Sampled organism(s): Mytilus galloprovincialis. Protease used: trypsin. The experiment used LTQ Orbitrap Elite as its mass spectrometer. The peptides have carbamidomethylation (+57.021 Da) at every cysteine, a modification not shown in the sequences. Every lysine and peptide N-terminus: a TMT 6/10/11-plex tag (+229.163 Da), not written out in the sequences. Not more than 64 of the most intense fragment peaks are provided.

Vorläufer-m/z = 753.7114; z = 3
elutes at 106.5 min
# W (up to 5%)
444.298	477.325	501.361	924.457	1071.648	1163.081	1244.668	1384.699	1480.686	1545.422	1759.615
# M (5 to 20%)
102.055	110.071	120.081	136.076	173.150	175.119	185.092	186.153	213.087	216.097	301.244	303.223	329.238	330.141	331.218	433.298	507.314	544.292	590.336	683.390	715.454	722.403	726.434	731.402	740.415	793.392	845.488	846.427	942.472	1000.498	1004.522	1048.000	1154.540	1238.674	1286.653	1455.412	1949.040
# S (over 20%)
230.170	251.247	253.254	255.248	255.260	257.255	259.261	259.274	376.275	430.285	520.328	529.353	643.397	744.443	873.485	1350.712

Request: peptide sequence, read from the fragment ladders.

In neutral form, the 3+ precursor at m/z 753.7114 has a mass of 2258.112 Da.

y ions: C-terminus first, starting mass water plus a proton (19.018):
y1 376.275: +357.257 = K(+229.16)
y2 433.298: +57.023 = G
y3 520.328: +87.030 = S
y4 683.390: +163.062 = Y
y5 740.415: +57.025 = G
y7 942.472: +202.057 = a gap (could be D + S, in either order)
y9 1154.540: +212.068 = a gap (could be D + P, in either order)
MH+ exceeds the last y ion by 1104.58, corresponding to residues not identified by this step

Starting from a proton (1.007), the b series reads from the N-terminus:
b1 329.238: +328.231 = V with the terminal +229.16
b2 430.285: +101.047 = T
b3 529.353: +99.068 = V
b4 643.397: +114.044 = N
b5 744.443: +101.046 = T
b6 873.485: +129.042 = E
b7 1004.522: +131.037 = M

Joining the ladders at b 1004.522 and y 1154.540: 101.06 = T

The steps fix VTVNTEMT[212.068 Da][202.057 Da]GYSGK, where a mass stands for residues that they leave open.

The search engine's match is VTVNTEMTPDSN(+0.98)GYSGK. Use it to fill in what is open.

212.068 Da is PD, whose residues add up to 212.080.
202.057 Da is SN(+0.98), whose residues add up to 202.059.
Peptide mass: 2258.114 Da (calculated).

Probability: 98%
Annotated peaks:
  102.055 immonium E
  136.076 immonium Y
  230.170 cleaved tag
  301.244 a1
  329.238 b1
  376.275 y1
  430.285 b2
  433.298 y2
  501.361 a3
  520.328 y3
  529.353 b3
  643.397 b4
  683.390 y4
  722.403 y5-H2O
  726.434 b5-H2O
  740.415 y5
  744.443 b5
  845.488 a6
  873.485 b6
  924.457 y7-H2O
  942.472 y7
  1004.522 b7
  1154.540 y9